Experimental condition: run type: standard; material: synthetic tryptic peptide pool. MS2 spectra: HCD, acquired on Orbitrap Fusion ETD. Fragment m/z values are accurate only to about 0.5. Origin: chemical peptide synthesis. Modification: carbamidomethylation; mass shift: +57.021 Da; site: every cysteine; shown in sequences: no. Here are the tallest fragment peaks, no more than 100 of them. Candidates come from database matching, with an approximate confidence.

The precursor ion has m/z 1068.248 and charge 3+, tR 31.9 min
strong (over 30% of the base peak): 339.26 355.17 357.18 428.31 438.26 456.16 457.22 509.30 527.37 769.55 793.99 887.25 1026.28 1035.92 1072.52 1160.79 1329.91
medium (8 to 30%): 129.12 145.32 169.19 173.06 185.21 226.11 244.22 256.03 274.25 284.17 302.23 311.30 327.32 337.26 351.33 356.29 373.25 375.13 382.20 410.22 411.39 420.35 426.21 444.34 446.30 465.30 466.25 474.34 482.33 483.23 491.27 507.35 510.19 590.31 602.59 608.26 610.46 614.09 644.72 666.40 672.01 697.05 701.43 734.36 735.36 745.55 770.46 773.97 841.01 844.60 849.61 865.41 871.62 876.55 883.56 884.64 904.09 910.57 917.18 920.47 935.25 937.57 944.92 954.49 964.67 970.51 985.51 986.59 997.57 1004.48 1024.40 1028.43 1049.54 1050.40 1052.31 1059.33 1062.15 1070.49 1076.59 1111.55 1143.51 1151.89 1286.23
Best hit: TATTVAPAGIPATPGPVNPPPPEVSNPSKPGRK
Certainty: 98%
PTMs: none | Chemical formula: C142H232N40O44 | Calculated mass: 3201.7146 Da | Neutral mass: 3201.722 Da | Peptide ends: one end was not made by the enzyme | Order taken from the database: T1-A2, P7-A12, P14-N18, P22-V24, S25-N26, P27-K33
Peak assignments:
129.12 y1-H2O
173.06 b2
274.25 b3
357.18 b4-H2O or b8^2
375.13 b4
474.34 b5
527.37 b6-H2O
697.05 y13^2
769.55 y7
793.99 y15^2
883.56 y8 or b10
887.25 y27^3
954.49 b21^2
970.51 y9
1026.28 y20^2
1076.59 y21^2
1160.79 y23^2 or b25^2
1329.91 y27^2